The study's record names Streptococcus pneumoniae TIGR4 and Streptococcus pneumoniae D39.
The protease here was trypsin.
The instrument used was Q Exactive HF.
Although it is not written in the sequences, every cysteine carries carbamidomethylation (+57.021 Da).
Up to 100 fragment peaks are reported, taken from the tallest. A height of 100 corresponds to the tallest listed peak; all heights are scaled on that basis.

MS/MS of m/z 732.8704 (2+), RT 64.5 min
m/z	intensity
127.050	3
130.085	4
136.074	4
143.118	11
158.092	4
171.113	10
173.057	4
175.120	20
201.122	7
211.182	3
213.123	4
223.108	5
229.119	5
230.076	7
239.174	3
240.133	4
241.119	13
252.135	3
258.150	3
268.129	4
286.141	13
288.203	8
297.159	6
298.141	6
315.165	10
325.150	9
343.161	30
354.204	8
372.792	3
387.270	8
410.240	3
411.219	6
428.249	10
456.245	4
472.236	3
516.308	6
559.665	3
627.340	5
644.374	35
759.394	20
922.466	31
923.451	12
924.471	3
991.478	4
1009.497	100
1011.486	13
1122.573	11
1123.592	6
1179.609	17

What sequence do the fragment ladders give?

The 2+ precursor at m/z 732.8704 corresponds to a neutral mass of 1463.726 Da.

With water plus a proton (19.018) as the starting point, the y ladder from the C-terminus reads:
y1 175.120: +156.102 = R
y2 288.203: +113.083 = L/I
y3 387.270: +99.067 = V
y4 516.308: +129.038 = E
y5 644.374: +128.066 = Q
y6 759.394: +115.020 = D
y7 922.466: +163.072 = Y
y8 1009.497: +87.031 = S
y9 1122.573: +113.076 = L/I
y10 1179.609: +57.036 = G
Step from the final y ion to the whole peptide (MH+): 285.12 = a gap that fits E + R (order open)

b ions read from the N-terminal end; the starting point is a proton (1.007):
b2 173.057: +172.050 = a gap that fits D + G (order open)
b3 286.141: +113.084 = L/I
b4 343.161: +57.020 = G
b5 456.245: +113.084 = L/I

What the steps support is [172.050 Da]LGLSYDQEVLR; they leave the rest open. Any L could be I.

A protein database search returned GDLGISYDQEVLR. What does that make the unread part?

172.050 Da is GD, whose residues add up to 172.048.
Calculated mass 1463.726 Da; observed 1463.726 Da.

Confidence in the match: 0.99
Fragment assignments: 136.074 (Imm-Y) | 143.118 (internal LG-CO) | 158.092 (y1-NH3) | 171.113 (internal LG) | 173.057 (b2) | 175.120 (y1) | 201.122 (internal IS) | 229.119 (internal DL) | 258.150 (a3) | 268.129 (b3-H2O) | 286.141 (b3) | 288.203 (y2) | 315.165 (a4) | 325.150 (b4-H2O) | 343.161 (b4) | 387.270 (y3) | 428.249 (a5) | 456.245 (b5) | 516.308 (y4) | 627.340 (y5-NH3) | 644.374 (y5) | 759.394 (y6) | 922.466 (y7) | 991.478 (y8-H2O) | 1009.497 (y8) | 1122.573 (y9) | 1179.609 (y10)